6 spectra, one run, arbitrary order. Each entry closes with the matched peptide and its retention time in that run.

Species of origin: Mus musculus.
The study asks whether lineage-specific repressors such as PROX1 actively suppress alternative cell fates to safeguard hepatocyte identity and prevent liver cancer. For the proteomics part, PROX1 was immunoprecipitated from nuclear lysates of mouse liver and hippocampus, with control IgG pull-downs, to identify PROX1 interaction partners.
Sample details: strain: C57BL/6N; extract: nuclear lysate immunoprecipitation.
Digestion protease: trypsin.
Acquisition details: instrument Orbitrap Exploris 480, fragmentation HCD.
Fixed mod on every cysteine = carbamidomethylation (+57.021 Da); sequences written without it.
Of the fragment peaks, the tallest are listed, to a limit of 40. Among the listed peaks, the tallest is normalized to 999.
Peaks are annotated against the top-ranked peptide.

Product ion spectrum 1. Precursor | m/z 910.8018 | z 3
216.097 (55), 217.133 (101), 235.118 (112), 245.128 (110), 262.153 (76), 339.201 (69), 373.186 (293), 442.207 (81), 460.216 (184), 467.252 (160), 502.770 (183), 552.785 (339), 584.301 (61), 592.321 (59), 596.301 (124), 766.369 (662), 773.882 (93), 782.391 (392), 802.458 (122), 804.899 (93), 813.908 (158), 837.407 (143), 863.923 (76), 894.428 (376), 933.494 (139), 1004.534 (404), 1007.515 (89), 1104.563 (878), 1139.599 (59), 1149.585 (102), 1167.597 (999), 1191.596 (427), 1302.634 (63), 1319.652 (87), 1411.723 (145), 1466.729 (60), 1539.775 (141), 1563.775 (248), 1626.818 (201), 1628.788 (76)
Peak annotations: 216.097 = internal QS, 217.133 = internal PF-CO, 235.118 = b(2)+, 245.128 = internal PF, 339.201 = internal PLGA, 373.186 = internal PFQ, 460.216 = internal PFQS, 467.252 = b(8)++, 502.770 = b(9)++, 552.785 = y(12)++, 584.301 = b(10)++, 592.321 = b(5)+, 596.301 = y(13)++, 766.369 = y(8)+, 773.882 = y(16)-NH3++, 782.391 = y(16)++, 802.458 = b(7)+, 804.899 = b(14)-H2O++, 813.908 = b(14)++, 837.407 = y(9)+, 863.923 = y(17)++, 894.428 = y(10)+, 933.494 = b(8)+, 1004.534 = b(9)+, 1007.515 = y(11)+, 1104.563 = y(12)+, 1139.599 = a(10)+, 1149.585 = b(10)-H2O+, 1167.597 = b(10)+, 1191.596 = y(13)+, 1302.634 = y(14)-NH3+, 1319.652 = y(14)+, 1411.723 = b(12)+, 1466.729 = y(15)+, 1539.775 = b(13)+, 1563.775 = y(16)+, 1626.818 = b(14)+
Assignment: HPFPLPLMAYPFQSPLGAPSGSFSGK (almost certain)
RT: 48.1 min

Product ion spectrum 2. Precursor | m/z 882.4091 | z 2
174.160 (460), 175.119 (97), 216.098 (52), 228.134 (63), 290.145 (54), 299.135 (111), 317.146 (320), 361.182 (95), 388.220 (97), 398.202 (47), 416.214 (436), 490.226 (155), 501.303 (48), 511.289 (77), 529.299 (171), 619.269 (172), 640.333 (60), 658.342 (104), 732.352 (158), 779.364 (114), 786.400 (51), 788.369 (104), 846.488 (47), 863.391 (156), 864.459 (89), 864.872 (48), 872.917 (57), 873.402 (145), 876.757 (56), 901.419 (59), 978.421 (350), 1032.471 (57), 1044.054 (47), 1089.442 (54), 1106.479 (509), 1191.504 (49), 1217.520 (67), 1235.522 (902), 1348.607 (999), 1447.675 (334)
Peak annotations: 175.119 = y(1)+, 216.098 = internal SQ, 228.134 = internal QV, 290.145 = y(2)+, 299.135 = b(3)-H2O+, 317.146 = b(3)+, 361.182 = y(3)+, 388.220 = a(4)+, 398.202 = b(4)-H2O+, 416.214 = b(4)+, 490.226 = y(4)+, 501.303 = a(5)+, 511.289 = b(5)-H2O+, 529.299 = b(5)+, 619.269 = y(5)+, 640.333 = b(6)-H2O+, 658.342 = b(6)+, 732.352 = y(6)+, 779.364 = y(13)-H2O++, 786.400 = b(7)+, 788.369 = y(13)++, 863.391 = y(7)+, 873.402 = prec-H2O++, 901.419 = b(8)+, 978.421 = y(8)+, 1032.471 = b(9)+, 1106.479 = y(9)+, 1217.520 = y(10)-H2O+, 1235.522 = y(10)+, 1348.607 = y(11)+, 1447.675 = y(12)+
Assignment: TSQVLEQDMLEEADR (almost certain)
RT: 30.6 min

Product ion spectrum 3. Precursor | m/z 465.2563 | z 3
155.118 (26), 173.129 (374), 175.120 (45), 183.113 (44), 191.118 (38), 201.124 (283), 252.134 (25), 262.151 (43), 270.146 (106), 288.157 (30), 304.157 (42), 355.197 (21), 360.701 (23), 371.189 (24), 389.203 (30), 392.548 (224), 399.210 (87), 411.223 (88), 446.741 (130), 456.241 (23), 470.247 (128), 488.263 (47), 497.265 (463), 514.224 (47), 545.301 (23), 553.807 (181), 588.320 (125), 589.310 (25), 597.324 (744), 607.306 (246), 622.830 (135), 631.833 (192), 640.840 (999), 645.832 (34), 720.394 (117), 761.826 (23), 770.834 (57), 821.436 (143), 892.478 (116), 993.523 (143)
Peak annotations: 173.129 = a(2)+, 175.120 = y(1)+, 183.113 = b(2)-H2O+, 201.124 = b(2)+, 262.151 = y(2)+, 270.146 = b(3)-H2O+, 288.157 = b(3)+, 304.157 = y(5)++, 360.701 = y(6)++, 389.203 = internal SSLT, 399.210 = y(3)+, 411.223 = y(7)++, 446.741 = y(8)++, 470.247 = y(4)+, 488.263 = y(9)-H2O++, 497.265 = y(9)++, 553.807 = y(10)++, 588.320 = y(11)-H2O++, 597.324 = y(11)++, 607.306 = y(5)+, 631.833 = y(12)-H2O++, 640.840 = y(12)++, 720.394 = y(6)+, 821.436 = y(7)+, 892.478 = y(8)+, 993.523 = y(9)+
Assignment: ISSLTATLHAHSR (almost certain)
RT: 17.6 min

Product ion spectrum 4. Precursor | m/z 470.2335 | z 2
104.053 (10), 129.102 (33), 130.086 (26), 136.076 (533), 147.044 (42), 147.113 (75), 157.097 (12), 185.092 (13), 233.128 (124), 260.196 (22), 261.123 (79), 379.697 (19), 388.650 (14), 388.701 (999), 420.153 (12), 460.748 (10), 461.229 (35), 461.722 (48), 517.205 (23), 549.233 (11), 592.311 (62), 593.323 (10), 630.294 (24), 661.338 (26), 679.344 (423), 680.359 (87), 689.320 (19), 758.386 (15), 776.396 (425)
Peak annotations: 104.053 = immonium M, 129.102 = y(1)-H2O+, 130.086 = y(1)-NH3+, 136.076 = immonium Y, 147.113 = y(1)+, 157.097 = internal PS-CO, 185.092 = internal PS, 233.128 = a(2)+, 260.196 = y(2)+, 261.123 = b(2)+, 379.697 = y(7)-H2O++, 388.701 = y(7)++, 420.153 = internal SSNM, 461.229 = prec-H2O++, 461.722 = prec-NH3++, 517.205 = internal PSSNM, 549.233 = b(5)+, 592.311 = y(5)+, 630.294 = internal PSSNML, 661.338 = y(6)-H2O+, 679.344 = y(6)+, 758.386 = y(7)-H2O+, 776.396 = y(7)+
Assignment: YPSSNMLK (almost certain)
RT: 18.3 min

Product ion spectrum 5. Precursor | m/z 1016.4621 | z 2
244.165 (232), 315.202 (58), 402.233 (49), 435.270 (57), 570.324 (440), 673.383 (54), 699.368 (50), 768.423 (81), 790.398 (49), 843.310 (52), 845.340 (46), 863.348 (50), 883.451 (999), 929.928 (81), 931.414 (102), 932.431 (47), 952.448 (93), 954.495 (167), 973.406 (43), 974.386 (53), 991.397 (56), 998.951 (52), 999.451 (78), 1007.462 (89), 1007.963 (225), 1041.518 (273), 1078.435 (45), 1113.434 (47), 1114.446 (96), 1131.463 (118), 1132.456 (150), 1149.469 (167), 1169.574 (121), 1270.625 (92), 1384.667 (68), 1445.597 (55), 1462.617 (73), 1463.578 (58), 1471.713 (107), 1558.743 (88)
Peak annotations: 244.165 = y(2)+, 315.202 = y(3)+, 402.233 = y(4)+, 570.324 = y(6)+, 699.368 = y(7)+, 845.340 = b(9)-H2O+, 863.348 = b(9)+, 883.451 = y(9)+, 954.495 = y(10)+, 973.406 = b(10)-H2O+, 974.386 = b(10)-NH3+, 991.397 = b(10)+, 1007.462 = prec-H2O++, 1041.518 = y(11)+, 1078.435 = b(11)+, 1131.463 = b(12)-H2O+, 1132.456 = b(12)-NH3+, 1149.469 = b(12)+, 1169.574 = y(12)+, 1270.625 = y(13)+, 1384.667 = y(14)+, 1462.617 = b(15)+, 1471.713 = y(15)+, 1558.743 = y(16)+
Assignment: SSQGNSSNTQSAPSEPASAPK (almost certain)
RT: 11.6 min

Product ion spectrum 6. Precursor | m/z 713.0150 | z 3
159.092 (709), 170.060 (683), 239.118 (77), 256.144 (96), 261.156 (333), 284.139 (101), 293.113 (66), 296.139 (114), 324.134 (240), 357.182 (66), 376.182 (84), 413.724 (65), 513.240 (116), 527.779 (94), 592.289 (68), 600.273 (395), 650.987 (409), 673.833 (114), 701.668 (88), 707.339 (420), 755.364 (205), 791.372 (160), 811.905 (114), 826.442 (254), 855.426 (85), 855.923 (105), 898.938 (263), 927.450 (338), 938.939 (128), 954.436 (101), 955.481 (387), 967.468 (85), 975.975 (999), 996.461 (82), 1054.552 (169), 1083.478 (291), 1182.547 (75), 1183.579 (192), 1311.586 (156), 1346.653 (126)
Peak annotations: 159.092 = immonium W, 256.144 = a(2)+, 261.156 = y(2)+, 284.139 = b(2)+, 293.113 = internal YE, 357.182 = y(6)++, 376.182 = y(3)+, 413.724 = y(7)++, 513.240 = y(4)+, 527.779 = y(9)++, 600.273 = y(5)+, 650.987 = y(17)+++, 673.833 = y(11)++, 707.339 = prec-NH3+++, 755.364 = y(12)++, 791.372 = b(7)+, 811.905 = y(13)++, 826.442 = y(7)+, 855.426 = y(14)++, 855.923 = y(14)++ M+1, 898.938 = y(15)++, 927.450 = y(16)++, 938.939 = b(16)++, 954.436 = b(8)+, 955.481 = y(8)+, 967.468 = y(17)-NH3++, 975.975 = y(17)++, 1054.552 = y(9)+, 1083.478 = b(9)+, 1182.547 = b(10)+, 1311.586 = b(11)+, 1346.653 = y(11)+
Assignment: WPGSSLYYEVEILSHDNK (almost certain)
RT: 43.1 min